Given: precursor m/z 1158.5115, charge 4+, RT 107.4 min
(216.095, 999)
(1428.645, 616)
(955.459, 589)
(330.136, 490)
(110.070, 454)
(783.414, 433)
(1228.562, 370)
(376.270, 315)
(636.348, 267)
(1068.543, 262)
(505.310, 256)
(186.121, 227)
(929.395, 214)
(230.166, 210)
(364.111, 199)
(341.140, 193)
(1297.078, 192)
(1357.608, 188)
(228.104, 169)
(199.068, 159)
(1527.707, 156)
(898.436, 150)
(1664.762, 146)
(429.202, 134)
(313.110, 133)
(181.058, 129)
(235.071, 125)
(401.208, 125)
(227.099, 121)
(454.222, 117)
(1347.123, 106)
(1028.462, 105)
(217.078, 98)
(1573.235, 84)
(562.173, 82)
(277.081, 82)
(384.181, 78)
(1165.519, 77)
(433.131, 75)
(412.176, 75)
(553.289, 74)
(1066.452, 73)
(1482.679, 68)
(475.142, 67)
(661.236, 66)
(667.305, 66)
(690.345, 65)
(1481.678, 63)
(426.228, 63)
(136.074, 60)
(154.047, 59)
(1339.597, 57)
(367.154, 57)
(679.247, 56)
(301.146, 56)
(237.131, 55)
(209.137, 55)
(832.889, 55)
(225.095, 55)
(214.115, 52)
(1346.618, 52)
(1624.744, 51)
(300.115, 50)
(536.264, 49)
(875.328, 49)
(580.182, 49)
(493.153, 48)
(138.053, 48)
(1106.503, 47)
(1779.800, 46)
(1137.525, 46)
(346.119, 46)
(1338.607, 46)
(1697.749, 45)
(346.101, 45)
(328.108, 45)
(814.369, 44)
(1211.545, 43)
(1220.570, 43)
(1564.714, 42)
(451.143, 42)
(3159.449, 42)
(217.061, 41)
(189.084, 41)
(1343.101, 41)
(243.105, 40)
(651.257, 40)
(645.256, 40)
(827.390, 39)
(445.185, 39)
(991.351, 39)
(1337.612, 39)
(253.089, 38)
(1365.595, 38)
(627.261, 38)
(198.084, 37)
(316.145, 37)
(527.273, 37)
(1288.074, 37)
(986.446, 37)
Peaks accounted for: 376.270 [y1]; 505.310 [y2]; 636.348 [y3]; 783.414 [y4]; 898.436 [y5]; 955.459 [y6]; 1068.543 [y7]; 1357.608 [y9]; 1428.645 [y10]; 1527.707 [y11]; 1664.762 [y12]; 832.889 [y12(2+)]; 1779.800 [y13]; 1228.562 [y20(2+)]; 1297.078 [y21(2+)]; 1346.618 [y22(2+)]; 1573.235 [y26(2+)]; 216.095 [b2]; 330.136 [b3]; 429.202 [b4]; 1211.545 [y8-NH3]; 1339.597 [y9-H2O]; 1288.074 [y21-H2O(2+)]; 1337.612 [y22-H2O(2+)]; 1564.714 [y26-NH3(2+)]; 198.084 [b2-H2O]; 199.068 [b2-NH3]; 313.110 [b3-NH3]; 412.176 [b4-NH3]; 645.256 [b6-H2O]; 991.351 [b9-NH3]; 401.208 [a4]; 186.121 [NV-CO internal]; 189.084 [ES-CO internal]; 209.137 [VH-CO internal]; 214.115 [NV internal]; 217.061 [SM[Oxidation]-H2O internal]; 217.078 [ES internal]; 225.095 [DH-CO internal]; 227.099 [PE internal]; 235.071 [SM[Oxidation] internal]; 237.131 [VH internal]; 243.105 [QN internal]; 253.089 [DH internal]; 277.081 [M[Oxidation]E internal]; 301.146 [NVS internal]; 316.145 [SEV internal]; 328.108 [ESE-H2O internal]; 341.140 [PEN internal]; 346.101 [SM[Oxidation]E-H2O internal]; 346.119 [ESE internal]; 364.111 [SM[Oxidation]E internal]; 445.185 [ESEV internal]; 451.143 [SM[Oxidation]ES internal]; 454.222 [PENI internal]; 493.153 [M[Oxidation]ESE internal]; 553.289 [PENIV internal]; 690.345 [PENIVH internal]; 110.070 [immonium H]; 136.074 [immonium Y]; 230.166 [cleaved tag]; 1347.123 [y22(2+)+i]
Peptide: SQNVSM[Oxidation]ESEVYDTPENIVHGSGSQLFDHVAEC[Carbamidomethyl]LGDFMEK[TMT6plex] - 0.90
Modified residues: oxidation on M6, carbamidomethylation on C32 and a TMT 6/10/11-plex tag on K39 | Chemical formula: C194[13C]4H301N50[15N]O71S3 | Calculated mass: 4630.0777 Da | Mass error: -13.1 ppm | Matched intensity: 79% | Cleavages seen: 19 of 38 | Organism: Mus musculus | Stretches of unproven order: S1-Q2, S5-T13, P14-I17, G20-F26, E31-C32

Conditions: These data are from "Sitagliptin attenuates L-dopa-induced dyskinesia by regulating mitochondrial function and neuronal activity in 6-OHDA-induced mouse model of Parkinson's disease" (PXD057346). The sample derives from Mus musculus. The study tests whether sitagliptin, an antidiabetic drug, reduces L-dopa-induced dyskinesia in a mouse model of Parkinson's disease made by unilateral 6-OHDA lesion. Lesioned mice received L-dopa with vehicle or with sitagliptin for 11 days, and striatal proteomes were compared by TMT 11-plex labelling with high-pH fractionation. The sample: run type: fraction series; material: striatum; mixed conditions: vehicle + L-dopa and sitagliptin + L-dopa; fraction: fraction 09. Digestion enzyme: trypsin. Data were collected with HCD fragmentation on Orbitrap Exploris 240.